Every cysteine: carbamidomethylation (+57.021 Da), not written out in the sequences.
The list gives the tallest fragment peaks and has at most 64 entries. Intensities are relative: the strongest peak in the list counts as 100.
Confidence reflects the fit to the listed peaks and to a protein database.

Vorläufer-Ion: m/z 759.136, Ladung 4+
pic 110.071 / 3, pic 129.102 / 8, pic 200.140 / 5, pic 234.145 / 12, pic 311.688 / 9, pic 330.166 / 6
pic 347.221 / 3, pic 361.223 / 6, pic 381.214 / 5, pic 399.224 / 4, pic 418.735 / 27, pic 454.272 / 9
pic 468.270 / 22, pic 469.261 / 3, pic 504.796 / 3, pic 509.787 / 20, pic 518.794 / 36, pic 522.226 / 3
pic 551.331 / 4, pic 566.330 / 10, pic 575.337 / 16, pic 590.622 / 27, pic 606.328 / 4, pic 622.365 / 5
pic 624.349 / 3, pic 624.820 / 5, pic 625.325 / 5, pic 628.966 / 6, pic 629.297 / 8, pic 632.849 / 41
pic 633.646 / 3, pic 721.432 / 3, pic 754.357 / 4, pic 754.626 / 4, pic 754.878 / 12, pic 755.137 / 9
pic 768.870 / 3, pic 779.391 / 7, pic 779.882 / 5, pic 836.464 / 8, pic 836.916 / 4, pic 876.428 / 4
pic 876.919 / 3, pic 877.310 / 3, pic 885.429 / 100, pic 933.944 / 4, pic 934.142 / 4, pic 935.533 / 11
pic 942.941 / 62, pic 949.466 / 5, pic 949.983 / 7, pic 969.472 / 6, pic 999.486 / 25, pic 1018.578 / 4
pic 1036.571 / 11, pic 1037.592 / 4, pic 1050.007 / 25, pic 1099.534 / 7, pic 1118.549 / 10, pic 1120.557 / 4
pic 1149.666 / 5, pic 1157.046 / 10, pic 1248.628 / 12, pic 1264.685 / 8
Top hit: KATLHAVDVTLDPDTAHPHLFLYEDSK - 99%
Chemical formula: C137H209N35O43
Calculated mass: 3032.5244 Da
Share of listed intensity explained: 85%
Bond coverage: 13 of 26
Taxon: Homo sapiens
Neutral mass: 3032.515 Da
Residues the ladder does not order: K1-A2, T3-H5, P13-D14, T15-H17, P18-F21, L22-D25, S26-K27
Ions assigned:
pic 110.071 / 3 = H immonium, pic 129.102 / 8 = y1-H2O, pic 200.140 / 5 = b2, pic 234.145 / 12 = y2, pic 311.688 / 9 = b6++, pic 330.166 / 6 = TLD internal
pic 347.221 / 3 = unassigned, pic 361.223 / 6 = b7++, pic 381.214 / 5 = unassigned, pic 399.224 / 4 = unassigned, pic 418.735 / 27 = b8++, pic 454.272 / 9 = unassigned
pic 468.270 / 22 = b9++, pic 469.261 / 3 = unassigned, pic 504.796 / 3 = unassigned, pic 509.787 / 20 = b10-H2O++, pic 518.794 / 36 = b10++, pic 522.226 / 3 = unassigned
pic 551.331 / 4 = b5, pic 566.330 / 10 = b11-H2O++, pic 575.337 / 16 = b11++, pic 590.622 / 27 = y15+++, pic 606.328 / 4 = unassigned, pic 622.365 / 5 = b6
pic 624.349 / 3 = unassigned, pic 624.820 / 5 = y10++, pic 625.325 / 5 = y10++ isotope, pic 628.966 / 6 = y16+++, pic 629.297 / 8 = y16+++ isotope, pic 632.849 / 41 = b12++
pic 633.646 / 3 = unassigned, pic 721.432 / 3 = b7, pic 754.357 / 4 = y6, pic 754.626 / 4 = unassigned, pic 754.878 / 12 = precursor-NH3++++, pic 755.137 / 9 = unassigned
pic 768.870 / 3 = unassigned, pic 779.391 / 7 = y13++, pic 779.882 / 5 = unassigned, pic 836.464 / 8 = b8, pic 836.916 / 4 = unassigned, pic 876.428 / 4 = y15-H2O++
pic 876.919 / 3 = y15-NH3++, pic 877.310 / 3 = unassigned, pic 885.429 / 100 = y15++, pic 933.944 / 4 = y16-H2O++, pic 934.142 / 4 = b25+++, pic 935.533 / 11 = b9
pic 942.941 / 62 = y16++, pic 949.466 / 5 = unassigned, pic 949.983 / 7 = unassigned, pic 969.472 / 6 = unassigned, pic 999.486 / 25 = y17++, pic 1018.578 / 4 = b10-H2O
pic 1036.571 / 11 = b10, pic 1037.592 / 4 = unassigned, pic 1050.007 / 25 = y18++, pic 1099.534 / 7 = y19++, pic 1118.549 / 10 = unassigned, pic 1120.557 / 4 = unassigned
pic 1149.666 / 5 = b11, pic 1157.046 / 10 = y20++, pic 1248.628 / 12 = y10, pic 1264.685 / 8 = b12

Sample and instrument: Sample from Homo sapiens. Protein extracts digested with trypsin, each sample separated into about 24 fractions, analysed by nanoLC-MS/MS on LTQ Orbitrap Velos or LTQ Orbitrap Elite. The proteins had been digested by trypsin. Fragmentation was done with HCD.